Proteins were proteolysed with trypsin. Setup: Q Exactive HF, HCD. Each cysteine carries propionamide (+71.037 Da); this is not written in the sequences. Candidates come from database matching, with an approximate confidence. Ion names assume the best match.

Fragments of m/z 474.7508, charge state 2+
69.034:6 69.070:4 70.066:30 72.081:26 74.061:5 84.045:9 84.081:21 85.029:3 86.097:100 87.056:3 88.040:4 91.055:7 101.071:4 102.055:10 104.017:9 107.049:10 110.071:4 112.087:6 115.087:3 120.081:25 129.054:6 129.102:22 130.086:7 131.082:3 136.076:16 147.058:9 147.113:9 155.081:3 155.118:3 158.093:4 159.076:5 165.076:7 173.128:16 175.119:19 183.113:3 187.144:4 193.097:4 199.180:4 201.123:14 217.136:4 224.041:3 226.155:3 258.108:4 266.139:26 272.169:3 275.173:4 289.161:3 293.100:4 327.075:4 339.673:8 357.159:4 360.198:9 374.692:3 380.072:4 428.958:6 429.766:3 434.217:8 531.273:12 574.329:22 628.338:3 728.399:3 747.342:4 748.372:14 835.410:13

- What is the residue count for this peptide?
  Its length is 8 residues.

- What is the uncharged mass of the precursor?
  947.487 Da, where the mass equals 2 times (m/z − 1.00728).

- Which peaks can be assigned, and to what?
  175.119	y(1) +R
289.161	y(2) +N
360.198	y(3) +A
574.329	y(5) +TI
748.372	y(6) +C
374.692	y(6)(2+)
835.410	y(7) +S
201.123	b(2) +IS
158.093	y(1)-NH3
183.113	b(2)-H2O
357.159	b(3)-H2O
173.128	a(2)
74.061	imm T
86.097	imm L/I
87.056	imm N
112.087	imm R-NH3

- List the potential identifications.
  ISCTIANR (99%)

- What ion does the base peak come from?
  Peak m/z 86.097 -> imm L/I: the immonium ion of leucine or isoleucine.

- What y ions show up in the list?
  y1, y2, y3, y5, y6 and y7.